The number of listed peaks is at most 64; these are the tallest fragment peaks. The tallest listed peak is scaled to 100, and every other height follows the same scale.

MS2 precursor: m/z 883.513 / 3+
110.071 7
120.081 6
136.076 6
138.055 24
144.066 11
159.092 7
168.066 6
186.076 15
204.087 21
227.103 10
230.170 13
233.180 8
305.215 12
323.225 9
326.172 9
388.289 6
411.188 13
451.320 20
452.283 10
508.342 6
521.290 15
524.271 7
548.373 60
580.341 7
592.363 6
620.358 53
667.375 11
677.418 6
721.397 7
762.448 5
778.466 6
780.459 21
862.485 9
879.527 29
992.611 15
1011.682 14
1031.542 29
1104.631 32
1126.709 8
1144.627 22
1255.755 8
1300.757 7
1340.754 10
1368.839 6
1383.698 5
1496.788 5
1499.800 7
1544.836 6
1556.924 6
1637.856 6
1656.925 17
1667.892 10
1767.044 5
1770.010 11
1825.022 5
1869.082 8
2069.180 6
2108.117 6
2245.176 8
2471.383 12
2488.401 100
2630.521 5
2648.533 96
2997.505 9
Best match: (tmtpro)-FQSIVIGC(cam)ALEDQK(tmtpro)K(tmtpro) (99%)
Elemental formula: C100[13C]21H201N23[15N]6O33S
Intensity explained: 33%
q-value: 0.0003
Observed mass: 2647.517 Da
Order not fixed by the main ion series: G7-A9, Q13-K14
Interpreted peaks:
y1 451.320
y3 1011.682
y4 1126.709
y5 1255.755
y6 1368.839
y9 1656.925
y10 1770.010
y11 1869.082
y13 2069.180
b1 452.283
b2 580.341
b3 667.375
b4 780.459
b5 879.527
b6 992.611
b12 1637.856
b4-H2O 762.448
precursor 2648.533
Imm-F 120.081
intact tag 305.215

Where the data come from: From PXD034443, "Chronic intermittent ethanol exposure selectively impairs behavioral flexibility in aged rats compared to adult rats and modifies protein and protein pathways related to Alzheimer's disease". The sample analysed here came from Rattus norvegicus. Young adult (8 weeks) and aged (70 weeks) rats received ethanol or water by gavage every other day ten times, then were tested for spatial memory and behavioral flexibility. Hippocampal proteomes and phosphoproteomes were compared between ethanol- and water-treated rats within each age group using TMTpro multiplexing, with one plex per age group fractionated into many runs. Sample details: material: hippocampus; time: aged (70 weeks old at start); tmt mix: ethanol gavage and water gavage rats; fraction: 15. The peptides come from proteins digested with trypsin. The measurements were made on Q Exactive HF.